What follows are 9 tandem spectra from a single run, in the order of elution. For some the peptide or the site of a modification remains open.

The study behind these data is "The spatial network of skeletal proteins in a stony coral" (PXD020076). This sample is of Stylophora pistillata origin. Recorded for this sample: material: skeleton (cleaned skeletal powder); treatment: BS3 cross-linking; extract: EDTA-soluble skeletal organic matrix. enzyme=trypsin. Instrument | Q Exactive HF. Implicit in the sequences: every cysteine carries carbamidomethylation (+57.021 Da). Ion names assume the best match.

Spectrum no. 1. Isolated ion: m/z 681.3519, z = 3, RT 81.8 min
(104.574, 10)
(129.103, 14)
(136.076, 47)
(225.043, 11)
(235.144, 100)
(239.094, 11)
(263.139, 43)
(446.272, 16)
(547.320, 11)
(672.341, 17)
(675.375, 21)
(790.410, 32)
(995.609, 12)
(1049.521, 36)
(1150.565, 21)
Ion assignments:
m/z 136.08: Imm-Y
m/z 235.14: a(2)
m/z 263.14: b(2)
m/z 446.27: y(4)
m/z 547.32: y(5)
m/z 675.38: y(6)
m/z 790.41: y(7)
m/z 1049.52: y(10)
m/z 1150.57: y(11)
Top candidate: YVATTVTGVTGTTN[Deamidated]QTTGLR
Confidence in the match: 0.85
Next best: anything else (confidence 0.15)
Stretches of unproven order: Y1-V2, A3-V9, G11-T13, T17-R20

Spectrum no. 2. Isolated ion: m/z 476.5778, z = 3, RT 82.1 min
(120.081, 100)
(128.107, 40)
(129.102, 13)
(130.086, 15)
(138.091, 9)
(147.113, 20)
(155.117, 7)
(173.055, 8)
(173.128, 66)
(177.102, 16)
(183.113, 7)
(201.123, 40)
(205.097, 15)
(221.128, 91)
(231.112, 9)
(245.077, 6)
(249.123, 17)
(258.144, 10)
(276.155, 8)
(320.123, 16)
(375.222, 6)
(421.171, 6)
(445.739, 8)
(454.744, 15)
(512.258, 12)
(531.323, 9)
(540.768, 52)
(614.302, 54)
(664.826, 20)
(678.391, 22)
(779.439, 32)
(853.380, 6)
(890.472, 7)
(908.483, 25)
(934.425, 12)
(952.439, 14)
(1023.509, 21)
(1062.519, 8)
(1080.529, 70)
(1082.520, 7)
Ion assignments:
m/z 120.08: Imm-F
m/z 129.10: y(1)-H2O
m/z 130.09: y(1)-NH3
m/z 147.11: y(1)
m/z 173.06: internal GN[Deamidated]
m/z 173.13: a(2)
m/z 177.10: internal FG-CO
m/z 183.11: b(2)-H2O
m/z 201.12: b(2)
m/z 205.10: internal FG
m/z 221.13: internal TF-CO
m/z 231.11: internal TF-H2O
m/z 245.08: internal N[Deamidated]E
m/z 249.12: internal TF
m/z 258.14: y(2)-H2O
m/z 276.16: y(2)
m/z 320.12: internal FGN[Deamidated]
m/z 375.22: y(3)
m/z 421.17: internal TFGN[Deamidated]
m/z 445.74: y(7)-H2O^2+
m/z 454.74: y(7)^2+
m/z 512.26: y(8)^2+
m/z 531.32: y(4)
m/z 540.77: y(9)^2+
m/z 614.30: y(10)^2+
m/z 664.83: y(11)^2+
m/z 678.39: y(5)
m/z 779.44: y(6)
m/z 890.47: y(7)-H2O
m/z 908.48: y(7)
m/z 1023.51: y(8)
m/z 1062.52: y(9)-H2O
m/z 1080.53: y(9)
Top candidate: VTFGN[Deamidated]ETFRVEK
Confidence in the match: 0.99
Next best: none in contention
Stretches of unproven order: none

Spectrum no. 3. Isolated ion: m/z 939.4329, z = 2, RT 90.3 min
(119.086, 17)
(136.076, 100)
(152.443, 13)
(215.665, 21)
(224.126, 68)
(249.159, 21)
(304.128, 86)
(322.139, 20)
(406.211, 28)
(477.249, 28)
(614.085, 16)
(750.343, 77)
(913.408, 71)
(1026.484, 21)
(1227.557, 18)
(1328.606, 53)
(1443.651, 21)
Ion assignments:
m/z 136.08: Imm-Y
m/z 304.13: b(3)-H2O
m/z 322.14: b(3)
m/z 406.21: y(3)
m/z 477.25: y(4)
m/z 750.34: y(7)
m/z 913.41: y(8)
m/z 1026.48: y(9)
m/z 1227.56: y(11)
m/z 1328.61: y(12)
m/z 1443.65: y(13)
Top candidate: GTYLN[Deamidated]TSNLYGSEACVK
Confidence in the match: 0.90
Next best: none in contention
Stretches of unproven order: G1-Y3, S7-N8, G11-E13, C15-K17

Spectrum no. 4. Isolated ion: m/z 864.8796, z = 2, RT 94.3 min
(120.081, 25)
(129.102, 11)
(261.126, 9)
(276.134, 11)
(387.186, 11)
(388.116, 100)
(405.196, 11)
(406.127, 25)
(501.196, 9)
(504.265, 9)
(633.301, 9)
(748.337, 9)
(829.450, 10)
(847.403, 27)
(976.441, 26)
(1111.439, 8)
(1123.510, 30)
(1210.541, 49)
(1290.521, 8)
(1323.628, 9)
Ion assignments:
m/z 120.08: Imm-F
m/z 129.10: y(1)-H2O
m/z 261.13: internal M[Oxidation]L
m/z 387.19: y(3)-H2O
m/z 388.12: b(3)-H2O
m/z 405.20: y(3)
m/z 406.13: b(3)
m/z 501.20: b(4)-H2O
m/z 504.27: y(4)
m/z 633.30: y(5)
m/z 748.34: y(6)
m/z 847.40: y(7)
m/z 976.44: y(8)
m/z 1123.51: y(9)
m/z 1210.54: y(10)
m/z 1323.63: y(11)
Top candidate: EEM[Oxidation]LSFEVDEVEEK
Confidence in the match: 0.99
Next best: none in contention
Stretches of unproven order: E1-M3, E12-K14

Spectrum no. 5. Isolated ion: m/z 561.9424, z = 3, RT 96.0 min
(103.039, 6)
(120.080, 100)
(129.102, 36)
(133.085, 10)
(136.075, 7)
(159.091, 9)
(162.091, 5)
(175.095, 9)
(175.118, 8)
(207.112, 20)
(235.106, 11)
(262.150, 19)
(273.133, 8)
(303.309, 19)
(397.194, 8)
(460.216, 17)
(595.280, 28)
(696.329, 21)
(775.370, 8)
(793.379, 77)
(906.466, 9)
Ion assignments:
m/z 120.08: Imm-F
m/z 159.09: Imm-W
m/z 175.12: y(1)
m/z 207.11: a(2)
m/z 235.11: b(2)
m/z 262.15: y(2)
m/z 397.19: y(7)^2+
m/z 595.28: y(5)
m/z 696.33: y(6)
m/z 775.37: y(7)-H2O
m/z 793.38: y(7)
m/z 906.47: y(8)
Top candidate: FSNWN[Deamidated]KLPTGFESR
Confidence in the match: 0.45
Next best: FSN[Deamidated]WNKLPTGFESR (confidence 0.45)

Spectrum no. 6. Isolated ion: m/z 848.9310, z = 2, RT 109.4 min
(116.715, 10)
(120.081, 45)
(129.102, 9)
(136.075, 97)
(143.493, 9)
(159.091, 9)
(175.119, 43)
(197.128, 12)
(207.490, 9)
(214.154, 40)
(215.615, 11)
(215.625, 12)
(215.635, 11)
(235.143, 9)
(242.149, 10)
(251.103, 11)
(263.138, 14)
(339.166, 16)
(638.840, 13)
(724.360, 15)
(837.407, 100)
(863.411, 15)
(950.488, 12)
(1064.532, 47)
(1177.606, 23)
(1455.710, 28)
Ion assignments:
m/z 120.08: Imm-F
m/z 136.08: Imm-Y
m/z 175.12: y(1)
m/z 214.15: a(2)
m/z 242.15: b(2)
m/z 339.17: b(3)-H2O
m/z 837.41: y(7)
m/z 950.49: y(8)
m/z 1064.53: y(9)
m/z 1177.61: y(10)
m/z 1455.71: y(12)
Top candidate: QIDYLNIPTFTTDR
Confidence in the match: 0.90
Next best: none in contention
Stretches of unproven order: Q1-I2, D3-Y4, P8-D13

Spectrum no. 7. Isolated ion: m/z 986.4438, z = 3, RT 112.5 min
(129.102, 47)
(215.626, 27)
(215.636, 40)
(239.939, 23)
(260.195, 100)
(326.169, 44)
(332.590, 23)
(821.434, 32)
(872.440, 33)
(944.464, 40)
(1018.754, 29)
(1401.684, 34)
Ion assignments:
m/z 129.10: y(1)-H2O
m/z 260.20: y(2)
Top candidate: KPVLSASCDFEDGMCGWTSASAN[Deamidated]GAPLK
Confidence in the match: 0.35
Next best: anything else (confidence 0.65)

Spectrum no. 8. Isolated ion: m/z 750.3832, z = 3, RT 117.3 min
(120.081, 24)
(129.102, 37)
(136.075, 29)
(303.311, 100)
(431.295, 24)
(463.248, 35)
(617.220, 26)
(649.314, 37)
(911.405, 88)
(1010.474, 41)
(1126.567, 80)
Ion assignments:
m/z 120.08: Imm-F
m/z 129.10: y(1)-H2O
m/z 463.25: y(5)
m/z 649.31: y(7)
m/z 911.41: y(9)
m/z 1010.47: y(10)
m/z 1126.57: b(10)
Top candidate: LKDIQNLADDIVDFAN[Deamidated]GTASK
Confidence in the match: 0.90
Next best: none in contention
Stretches of unproven order: L1-D10, D13-F14, A15-N16, G17-K21

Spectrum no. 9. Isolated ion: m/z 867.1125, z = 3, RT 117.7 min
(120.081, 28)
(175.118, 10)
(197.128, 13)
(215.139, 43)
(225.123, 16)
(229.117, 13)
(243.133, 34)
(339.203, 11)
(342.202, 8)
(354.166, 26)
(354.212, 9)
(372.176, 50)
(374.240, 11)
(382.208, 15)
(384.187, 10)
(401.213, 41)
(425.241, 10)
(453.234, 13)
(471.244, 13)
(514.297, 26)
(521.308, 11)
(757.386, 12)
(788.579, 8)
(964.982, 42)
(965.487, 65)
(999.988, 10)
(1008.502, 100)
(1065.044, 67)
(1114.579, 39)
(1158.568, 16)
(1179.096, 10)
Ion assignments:
m/z 175.12: y(1)
m/z 215.14: a(2)
m/z 225.12: b(2)-H2O
m/z 229.12: internal EV
m/z 243.13: b(2)
m/z 342.20: internal LEV
m/z 354.17: b(3)-H2O
m/z 372.18: b(3)
m/z 384.19: y(3)-NH3
m/z 401.21: y(3)
m/z 453.23: b(4)-H2O
m/z 471.24: b(4)
m/z 514.30: y(4)
m/z 757.39: y(6)
m/z 964.98: y(17)^2+
m/z 965.49: y(17)^2+ isotope
m/z 999.99: y(18)-NH3^2+
m/z 1008.50: y(18)^2+
m/z 1065.04: y(19)^2+
m/z 1114.58: y(20)^2+
m/z 1158.57: y(10)
m/z 1179.10: y(21)^2+
Top candidate: ELEVISPNPLDVISTNVNEIPER plus a sodium ion in place of a proton (+21.982 Da), site not determined
Confidence in the match: 0.40
Next best: anything else (confidence 0.60)